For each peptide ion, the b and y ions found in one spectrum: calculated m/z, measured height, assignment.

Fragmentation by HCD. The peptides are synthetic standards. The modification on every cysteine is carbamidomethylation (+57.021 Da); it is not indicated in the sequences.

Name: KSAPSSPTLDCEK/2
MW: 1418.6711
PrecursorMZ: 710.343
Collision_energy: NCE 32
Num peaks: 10
147.113 25 y(1)
287.171 31 b(3)
436.186 34 y(3)
567.261 19 y(10)++
602.779 19 y(11)++
862.398 37 y(7)
949.430 35 y(8)
984.500 24 b(10)
1133.514 100 y(10)
1291.583 35 y(12)

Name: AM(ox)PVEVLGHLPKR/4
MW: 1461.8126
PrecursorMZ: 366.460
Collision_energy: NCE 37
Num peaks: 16
175.119 71 y(1)
219.080 28 b(2)
303.214 8 y(2)
316.133 3 b(3)
325.708 21 y(5)++
354.219 26 y(6)++
383.236 17 y(10)+++
400.267 100 y(3)
410.761 15 y(7)++
415.201 10 b(4)
460.295 2 y(8)++
513.351 56 y(4)
544.244 4 b(5)
650.410 8 y(5)
707.431 24 y(6)
820.515 5 y(7)

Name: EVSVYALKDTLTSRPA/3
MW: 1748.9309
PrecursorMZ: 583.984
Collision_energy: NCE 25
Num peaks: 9
187.108 8 y(2)
229.118 19 b(2)
316.150 3 b(3)
586.835 18 y(11)++
644.373 2 y(6)
668.367 75 y(12)++
717.901 17 y(13)++
761.417 100 y(14)++
810.951 2 y(15)++

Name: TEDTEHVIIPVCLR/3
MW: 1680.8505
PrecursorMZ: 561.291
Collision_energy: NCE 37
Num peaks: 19
175.119 28 y(1)
231.098 14 b(2)
288.203 8 y(2)
322.681 13 y(5)++
346.124 4 b(3)
357.140 10 b(6)++
406.675 5 b(7)++
448.234 16 y(3)
547.302 13 y(4)
553.829 3 y(9)++
644.355 100 y(5)
713.274 25 b(6)
726.387 4 y(12)++
757.439 27 y(6)
812.342 18 b(7)
870.523 38 y(7)
925.426 9 b(8)
969.591 18 y(8)
1106.650 3 y(9)

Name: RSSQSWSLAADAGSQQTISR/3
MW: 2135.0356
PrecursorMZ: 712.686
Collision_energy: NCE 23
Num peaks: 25
175.119 12 y(1)
262.151 44 y(2)
375.235 21 y(3)
459.231 6 b(4)
466.733 18 b(8)++
474.249 7 y(9)++
476.283 27 y(4)
502.251 64 b(9)++
531.762 10 y(10)++
537.770 25 b(10)++
595.283 49 b(11)++
604.341 28 y(5)
630.802 39 b(12)++
659.313 11 b(13)++
732.400 22 y(6)
819.432 34 y(7)
830.887 10 b(16)++
876.453 100 y(8)
881.411 7 b(17)++
932.458 35 b(8)
947.490 40 y(9)
1003.496 28 b(9)
1062.517 35 y(10)
1133.555 12 y(11)
1189.560 10 b(11)